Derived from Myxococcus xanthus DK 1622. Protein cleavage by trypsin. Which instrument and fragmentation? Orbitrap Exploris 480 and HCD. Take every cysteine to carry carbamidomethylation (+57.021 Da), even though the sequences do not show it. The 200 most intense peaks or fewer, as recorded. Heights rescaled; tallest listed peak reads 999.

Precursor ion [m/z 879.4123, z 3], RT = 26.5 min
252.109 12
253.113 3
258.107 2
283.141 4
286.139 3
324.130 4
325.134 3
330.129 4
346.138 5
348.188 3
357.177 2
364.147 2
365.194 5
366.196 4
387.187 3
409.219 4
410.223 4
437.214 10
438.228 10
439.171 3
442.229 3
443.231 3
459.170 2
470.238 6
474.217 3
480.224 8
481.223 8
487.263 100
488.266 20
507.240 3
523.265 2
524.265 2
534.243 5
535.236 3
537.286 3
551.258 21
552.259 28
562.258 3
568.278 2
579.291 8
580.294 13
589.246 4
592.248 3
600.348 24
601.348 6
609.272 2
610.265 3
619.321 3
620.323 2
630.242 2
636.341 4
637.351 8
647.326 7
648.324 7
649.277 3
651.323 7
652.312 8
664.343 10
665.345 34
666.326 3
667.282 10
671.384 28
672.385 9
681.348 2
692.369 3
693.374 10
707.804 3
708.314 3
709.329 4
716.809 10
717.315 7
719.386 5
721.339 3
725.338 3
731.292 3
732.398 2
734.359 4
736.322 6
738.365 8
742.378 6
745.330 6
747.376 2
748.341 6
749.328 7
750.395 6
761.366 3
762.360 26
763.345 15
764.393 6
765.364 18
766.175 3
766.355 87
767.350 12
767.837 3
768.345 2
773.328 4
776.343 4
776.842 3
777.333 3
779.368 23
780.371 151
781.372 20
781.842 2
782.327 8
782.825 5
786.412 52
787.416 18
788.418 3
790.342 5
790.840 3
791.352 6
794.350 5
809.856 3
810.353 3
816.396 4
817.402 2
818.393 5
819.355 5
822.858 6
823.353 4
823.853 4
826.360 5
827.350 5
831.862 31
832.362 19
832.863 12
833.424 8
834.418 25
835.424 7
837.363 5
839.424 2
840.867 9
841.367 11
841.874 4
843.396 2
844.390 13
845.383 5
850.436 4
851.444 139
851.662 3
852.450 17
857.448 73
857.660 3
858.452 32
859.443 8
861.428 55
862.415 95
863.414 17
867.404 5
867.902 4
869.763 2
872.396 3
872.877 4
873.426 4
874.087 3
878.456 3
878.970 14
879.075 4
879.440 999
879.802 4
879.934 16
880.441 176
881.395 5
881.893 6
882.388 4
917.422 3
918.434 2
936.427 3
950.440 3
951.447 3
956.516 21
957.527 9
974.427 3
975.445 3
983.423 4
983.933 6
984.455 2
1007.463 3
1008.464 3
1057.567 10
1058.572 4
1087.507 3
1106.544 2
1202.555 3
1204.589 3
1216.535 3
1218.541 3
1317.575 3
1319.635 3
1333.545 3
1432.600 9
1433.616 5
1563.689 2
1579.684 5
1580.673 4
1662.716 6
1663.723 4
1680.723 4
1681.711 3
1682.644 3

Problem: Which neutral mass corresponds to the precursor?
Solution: Mass (neutral) 2635.215 Da, computed as (m/z − 1.00728) × 3.

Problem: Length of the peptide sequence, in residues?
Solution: Residues: 25.

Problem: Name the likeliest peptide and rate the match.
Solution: VDDEGNTIKDETDFTVADAIPGSAR [0.99]

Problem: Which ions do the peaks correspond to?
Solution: 487.263 = y5, 600.348 = y6 +I, 671.384 = y7 +A, 786.412 = y8 +D, 857.448 = y9 +A, 956.516 = y10 +V, 1057.567 = y11 +T, 330.129 = b3 +VDD, 459.170 = b4 +E, 630.242 = b6 +GN, 731.292 = b7 +T, 1216.535 = b11, 1317.575 = b12 +T, 1432.600 = b13 +D, 716.809 = b13 2+, 1579.684 = b14 +F, 790.342 = b14 2+, 1680.723 = b15 +T, 840.867 = b15 2+, 983.423 = b18 2+ +VAD, 470.238 = y5-NH3, 651.323 = y13-H2O 2+, 1202.555 = y23-H2O 2+, 826.360 = b8-H2O, 827.350 = b8-NH3, 707.804 = b13-H2O 2+, 1662.716 = b15-H2O, 831.862 = b15-H2O 2+, 881.395 = b16-H2O 2+, 974.427 = b18-H2O 2+, 258.107 = int(ADA), 286.139 = int(VAD), 357.177 = int(VADA), 387.187 = int(TVAD), 474.217 = int(KDET), 488.266 = y5 isotope, 601.348 = y6 isotope, 672.385 = y7 isotope, 717.315 = b13 2+ isotope, 787.416 = y8 isotope, 788.418 = y8 2nd isotope, 790.840 = b14 2+ isotope, 832.362 = b15-H2O 2+ isotope, 832.863 = b15-H2O 2+ 2nd isotope, 841.367 = b15 2+ isotope, 841.874 = b15 2+ 2nd isotope, 858.452 = y9 isotope, 881.893 = b16-H2O 2+ isotope, 882.388 = b16-H2O 2+ 2nd isotope, 957.527 = y10 isotope, 983.933 = b18 2+ isotope, 1058.572 = y11 isotope, 1663.723 = b15-H2O isotope

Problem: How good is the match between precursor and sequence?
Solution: Referenced to the computed m/z of 879.4156, the error is -3.7 ppm.

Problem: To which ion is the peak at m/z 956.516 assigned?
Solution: Identity of m/z 956.516: y10 - the last 10 residues (VADAIPGSAR), charge 1+.

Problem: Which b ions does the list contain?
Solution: b3, b4, b6, b7, b11, b12, b13, b14, b15 and b18.